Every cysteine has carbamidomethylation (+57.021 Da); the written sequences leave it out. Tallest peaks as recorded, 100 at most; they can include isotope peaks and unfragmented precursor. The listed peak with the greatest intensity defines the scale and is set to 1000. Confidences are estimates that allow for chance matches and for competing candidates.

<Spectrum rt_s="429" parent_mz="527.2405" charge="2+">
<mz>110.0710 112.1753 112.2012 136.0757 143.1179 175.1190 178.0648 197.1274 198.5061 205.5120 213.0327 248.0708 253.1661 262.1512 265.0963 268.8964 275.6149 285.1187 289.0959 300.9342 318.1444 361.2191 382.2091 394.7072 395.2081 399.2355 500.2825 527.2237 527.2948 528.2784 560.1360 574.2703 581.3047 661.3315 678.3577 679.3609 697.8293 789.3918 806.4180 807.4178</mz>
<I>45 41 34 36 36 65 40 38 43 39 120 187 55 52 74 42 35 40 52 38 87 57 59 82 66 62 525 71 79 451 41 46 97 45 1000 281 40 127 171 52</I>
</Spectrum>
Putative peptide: SCQPGYVSR (near certain)
Theoretical neutral mass: 1052.4709 Da
Precursor mass error: -4.3 ppm
Explained intensity: 54%
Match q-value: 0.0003
Peptide ends: one end was not made by the enzyme
Explained peaks: 136.08 (imm. Y); 175.12 (y1); 248.07 (b2); 262.15 (y2); 289.10 (int CQ); 318.14 (int PGY); 361.22 (y3); 394.71 (y7-H2O^2); 395.21 (y7-H2O^2 isotope); 581.30 (y5); 661.33 (y6-NH3); 678.36 (y6); 679.36 (y6 isotope); 789.39 (y7-NH3); 806.42 (y7); 807.42 (y7 isotope)

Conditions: Proteins were cut into peptides with trypsin. Measurements were performed with Q Exactive as the instrument.